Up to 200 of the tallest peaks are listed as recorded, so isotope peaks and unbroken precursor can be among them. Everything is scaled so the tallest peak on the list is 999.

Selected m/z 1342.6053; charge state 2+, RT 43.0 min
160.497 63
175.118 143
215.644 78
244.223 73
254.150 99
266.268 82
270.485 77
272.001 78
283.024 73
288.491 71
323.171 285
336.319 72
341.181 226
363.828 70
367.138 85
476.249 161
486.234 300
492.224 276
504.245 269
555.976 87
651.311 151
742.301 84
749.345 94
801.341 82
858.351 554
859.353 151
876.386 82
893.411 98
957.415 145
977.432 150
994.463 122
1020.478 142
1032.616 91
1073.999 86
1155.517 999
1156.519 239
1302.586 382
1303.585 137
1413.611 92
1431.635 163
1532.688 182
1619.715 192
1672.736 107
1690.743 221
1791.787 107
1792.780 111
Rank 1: (+26.02)-LGGSYFNQTASTEFPTVGGHDAMDR - 0.90
Precursor mass error: -0.5 ppm; Matched intensity: 83%; Bonds covered: 16 of 24; Species: Flavobacterium johnsoniae; Observed mass: 2683.196 Da
Ion assignments: 175.118 y1+ | 254.150 b3+ | 323.171 b4-H2O+ | 341.181 b4+ | 367.138 internal GGHD | 476.249 a5+ | 486.234 b5-H2O+ | 492.224 y4+ | 504.245 b5+ | 651.311 b6+ | 801.341 y7+ | 858.351 y8+ | 859.353 y8+ isotope | 876.386 b8-NH3+ | 893.411 b8+ | 957.415 y9+ | 977.432 b9-NH3+ | 994.463 b9+ | 1155.517 y11+ | 1156.519 y11+ isotope | 1302.586 y12+ | 1303.585 y12+ isotope | 1413.611 y13-H2O+ | 1431.635 y13+ | 1532.688 y14+ | 1619.715 y15+ | 1672.736 y16-H2O+ | 1690.743 y16+ | 1791.787 y17+ | 1792.780 y17+ isotope

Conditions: In terms of species, the sample is from Flavobacterium johnsoniae UW101. Digestion enzyme: trypsin. These spectra were measured on Orbitrap Fusion Lumos.